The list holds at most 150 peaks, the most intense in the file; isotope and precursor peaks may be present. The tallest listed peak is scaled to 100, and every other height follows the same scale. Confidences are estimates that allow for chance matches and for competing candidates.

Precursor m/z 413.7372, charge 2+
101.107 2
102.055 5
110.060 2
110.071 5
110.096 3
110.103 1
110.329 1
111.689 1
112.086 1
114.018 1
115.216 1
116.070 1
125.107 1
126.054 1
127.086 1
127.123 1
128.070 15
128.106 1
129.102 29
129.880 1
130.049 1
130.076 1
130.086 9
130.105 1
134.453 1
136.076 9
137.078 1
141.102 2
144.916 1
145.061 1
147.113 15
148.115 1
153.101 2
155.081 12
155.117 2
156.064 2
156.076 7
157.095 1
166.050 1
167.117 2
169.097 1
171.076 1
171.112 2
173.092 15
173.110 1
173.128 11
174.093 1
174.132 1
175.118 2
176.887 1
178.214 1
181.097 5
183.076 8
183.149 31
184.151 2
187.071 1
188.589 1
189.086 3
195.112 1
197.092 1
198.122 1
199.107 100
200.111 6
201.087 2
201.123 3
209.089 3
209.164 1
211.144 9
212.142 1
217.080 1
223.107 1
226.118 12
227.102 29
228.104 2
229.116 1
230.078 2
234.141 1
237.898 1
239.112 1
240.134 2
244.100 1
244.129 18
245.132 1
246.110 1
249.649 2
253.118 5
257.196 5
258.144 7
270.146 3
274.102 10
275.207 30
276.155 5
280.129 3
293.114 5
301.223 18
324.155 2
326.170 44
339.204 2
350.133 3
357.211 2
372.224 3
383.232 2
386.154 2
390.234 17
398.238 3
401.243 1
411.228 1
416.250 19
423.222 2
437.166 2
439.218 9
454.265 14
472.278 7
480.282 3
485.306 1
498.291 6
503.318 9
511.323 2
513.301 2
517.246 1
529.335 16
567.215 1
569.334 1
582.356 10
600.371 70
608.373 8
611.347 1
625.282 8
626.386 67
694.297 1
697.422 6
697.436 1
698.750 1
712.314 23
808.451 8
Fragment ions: 147.113: y1; 276.155: y2; 503.318: y4; 600.371: y5; 697.422: y6; 227.102: b2; 324.155: b3; 129.102: y1-H2O; 130.086: y1-NH3; 258.144: y2-H2O; 357.211: y3-H2O; 485.306: y4-H2O; 582.356: y5-H2O; 209.089: b2-H2O; 102.055: a1; 199.107: a2; 454.265: internal PKVE; 101.107: immonium K; 148.115: y1 isotope; 200.111: a2 isotope; 228.104: b2 isotope
Ranking: {"EPPKVEK": 0.60, "something else": 0.40}

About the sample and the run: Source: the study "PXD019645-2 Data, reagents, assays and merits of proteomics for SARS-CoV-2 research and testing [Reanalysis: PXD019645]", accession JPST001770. The proteins underwent trypsin digestion. Instrument: Orbitrap Fusion Lumos.